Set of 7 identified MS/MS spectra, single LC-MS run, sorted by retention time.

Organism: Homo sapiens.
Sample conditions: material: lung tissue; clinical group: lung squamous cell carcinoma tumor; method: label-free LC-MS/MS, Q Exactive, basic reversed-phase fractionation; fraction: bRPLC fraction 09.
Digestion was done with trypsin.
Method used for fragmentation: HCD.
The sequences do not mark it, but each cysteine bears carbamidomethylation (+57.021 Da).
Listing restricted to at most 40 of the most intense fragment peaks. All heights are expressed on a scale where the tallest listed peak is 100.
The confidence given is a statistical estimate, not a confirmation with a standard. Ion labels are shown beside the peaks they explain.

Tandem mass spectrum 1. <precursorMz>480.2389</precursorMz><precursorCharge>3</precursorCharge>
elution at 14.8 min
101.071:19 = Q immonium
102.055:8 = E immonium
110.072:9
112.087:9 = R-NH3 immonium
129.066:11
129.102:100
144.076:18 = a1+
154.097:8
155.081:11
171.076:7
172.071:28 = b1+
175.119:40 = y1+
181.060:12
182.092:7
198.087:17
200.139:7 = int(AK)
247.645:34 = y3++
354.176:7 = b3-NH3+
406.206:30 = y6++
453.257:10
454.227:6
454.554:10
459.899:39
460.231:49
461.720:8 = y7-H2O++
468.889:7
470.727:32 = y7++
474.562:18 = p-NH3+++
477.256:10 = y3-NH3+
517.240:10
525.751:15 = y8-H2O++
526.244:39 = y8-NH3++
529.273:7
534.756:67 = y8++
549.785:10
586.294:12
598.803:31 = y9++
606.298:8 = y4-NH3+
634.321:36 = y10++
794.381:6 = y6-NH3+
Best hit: (carb)-QAKQESTEYRR
ID confidence: almost certain, 99%
Intensity explained: 58%
Measured neutral mass: 1437.695 Da

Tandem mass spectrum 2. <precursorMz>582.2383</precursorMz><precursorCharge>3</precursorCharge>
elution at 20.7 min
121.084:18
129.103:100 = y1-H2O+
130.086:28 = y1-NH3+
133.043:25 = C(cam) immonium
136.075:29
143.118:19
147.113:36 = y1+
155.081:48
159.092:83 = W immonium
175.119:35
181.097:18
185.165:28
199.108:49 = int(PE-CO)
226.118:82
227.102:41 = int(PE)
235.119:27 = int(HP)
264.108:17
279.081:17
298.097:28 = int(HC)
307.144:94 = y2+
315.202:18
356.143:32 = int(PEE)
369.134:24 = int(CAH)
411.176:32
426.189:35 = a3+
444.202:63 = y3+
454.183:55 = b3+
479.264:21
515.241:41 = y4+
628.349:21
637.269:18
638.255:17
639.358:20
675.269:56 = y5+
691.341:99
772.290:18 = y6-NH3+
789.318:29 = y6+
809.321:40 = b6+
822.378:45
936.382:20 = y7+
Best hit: (carb)-SWHPEEFNCAHCK
ID confidence: almost certain, 99%
Intensity explained: 61%
Measured neutral mass: 1743.693 Da

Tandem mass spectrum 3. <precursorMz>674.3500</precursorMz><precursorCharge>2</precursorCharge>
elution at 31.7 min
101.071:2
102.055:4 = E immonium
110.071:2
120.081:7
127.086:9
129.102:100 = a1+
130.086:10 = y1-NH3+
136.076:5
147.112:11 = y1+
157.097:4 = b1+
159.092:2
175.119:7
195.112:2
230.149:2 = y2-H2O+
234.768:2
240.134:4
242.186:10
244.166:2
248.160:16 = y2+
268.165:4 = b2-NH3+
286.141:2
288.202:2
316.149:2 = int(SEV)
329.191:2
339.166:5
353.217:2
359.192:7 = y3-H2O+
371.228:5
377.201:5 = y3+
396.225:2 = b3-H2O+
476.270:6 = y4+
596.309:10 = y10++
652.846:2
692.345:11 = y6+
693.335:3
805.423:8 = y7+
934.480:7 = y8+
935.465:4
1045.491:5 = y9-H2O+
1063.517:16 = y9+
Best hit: (carb)-LKEELSEVETK
ID confidence: highly likely, 90%
Intensity explained: 74%
Measured neutral mass: 1346.685 Da

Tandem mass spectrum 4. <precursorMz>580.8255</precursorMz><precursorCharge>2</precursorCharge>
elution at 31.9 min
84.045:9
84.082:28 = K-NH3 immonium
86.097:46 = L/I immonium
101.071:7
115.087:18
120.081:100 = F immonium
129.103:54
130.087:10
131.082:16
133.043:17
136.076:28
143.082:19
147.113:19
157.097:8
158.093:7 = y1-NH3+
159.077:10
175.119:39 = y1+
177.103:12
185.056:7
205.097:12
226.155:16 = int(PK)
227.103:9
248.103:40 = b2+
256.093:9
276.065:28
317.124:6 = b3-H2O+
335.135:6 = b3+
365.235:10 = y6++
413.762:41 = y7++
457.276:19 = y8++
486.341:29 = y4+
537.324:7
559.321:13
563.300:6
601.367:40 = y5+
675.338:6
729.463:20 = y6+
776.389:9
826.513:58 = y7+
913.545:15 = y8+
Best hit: (carb)-GFSPKDVLVR
ID confidence: almost certain, 99%
Intensity explained: 61%
Measured neutral mass: 1159.636 Da

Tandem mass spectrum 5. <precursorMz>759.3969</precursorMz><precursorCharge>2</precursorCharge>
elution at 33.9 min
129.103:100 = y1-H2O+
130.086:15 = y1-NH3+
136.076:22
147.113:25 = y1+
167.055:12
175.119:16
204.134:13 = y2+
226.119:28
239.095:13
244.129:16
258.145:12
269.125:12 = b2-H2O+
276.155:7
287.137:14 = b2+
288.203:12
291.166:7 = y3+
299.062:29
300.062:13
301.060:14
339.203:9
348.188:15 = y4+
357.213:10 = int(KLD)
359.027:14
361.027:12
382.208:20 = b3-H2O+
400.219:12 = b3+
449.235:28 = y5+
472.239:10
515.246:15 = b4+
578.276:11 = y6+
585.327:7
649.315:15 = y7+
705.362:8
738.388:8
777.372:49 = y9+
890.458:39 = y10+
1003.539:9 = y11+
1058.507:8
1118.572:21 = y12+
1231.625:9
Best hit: (carb)-DKLDILGAAETGSGK
ID confidence: almost certain, 99%
Intensity explained: 61%
Measured neutral mass: 1516.779 Da

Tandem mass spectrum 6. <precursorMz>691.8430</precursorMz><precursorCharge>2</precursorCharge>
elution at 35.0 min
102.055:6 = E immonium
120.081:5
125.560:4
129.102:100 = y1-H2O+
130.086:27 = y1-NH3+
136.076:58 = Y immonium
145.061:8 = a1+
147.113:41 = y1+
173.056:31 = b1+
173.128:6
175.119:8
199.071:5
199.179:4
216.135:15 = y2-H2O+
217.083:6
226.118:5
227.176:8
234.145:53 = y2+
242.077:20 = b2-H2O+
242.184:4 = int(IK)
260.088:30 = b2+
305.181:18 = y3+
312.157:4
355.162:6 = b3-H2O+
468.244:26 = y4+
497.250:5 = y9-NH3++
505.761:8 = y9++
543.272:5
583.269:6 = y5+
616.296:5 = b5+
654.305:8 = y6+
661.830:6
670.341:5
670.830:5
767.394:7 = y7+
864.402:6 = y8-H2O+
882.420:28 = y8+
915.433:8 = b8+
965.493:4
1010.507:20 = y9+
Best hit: (carb)-ESIKDLADYASK
ID confidence: almost certain, 99%
Intensity explained: 87%
Measured neutral mass: 1381.671 Da

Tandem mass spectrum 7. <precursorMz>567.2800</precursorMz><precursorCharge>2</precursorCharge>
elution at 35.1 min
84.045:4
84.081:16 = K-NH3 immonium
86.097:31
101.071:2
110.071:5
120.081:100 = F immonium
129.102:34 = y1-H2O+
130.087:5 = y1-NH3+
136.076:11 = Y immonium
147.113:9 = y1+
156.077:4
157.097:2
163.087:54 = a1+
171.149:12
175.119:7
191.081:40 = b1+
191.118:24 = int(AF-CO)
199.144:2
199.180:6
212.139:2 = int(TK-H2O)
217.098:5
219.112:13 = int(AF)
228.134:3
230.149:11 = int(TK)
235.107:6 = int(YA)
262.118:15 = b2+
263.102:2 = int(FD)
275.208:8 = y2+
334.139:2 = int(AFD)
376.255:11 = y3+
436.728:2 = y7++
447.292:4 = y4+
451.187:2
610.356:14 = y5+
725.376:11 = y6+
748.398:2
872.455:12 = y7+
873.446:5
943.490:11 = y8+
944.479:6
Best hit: (carb)-FAFDYATKK
ID confidence: highly likely, 90%
Intensity explained: 81%
Measured neutral mass: 1132.545 Da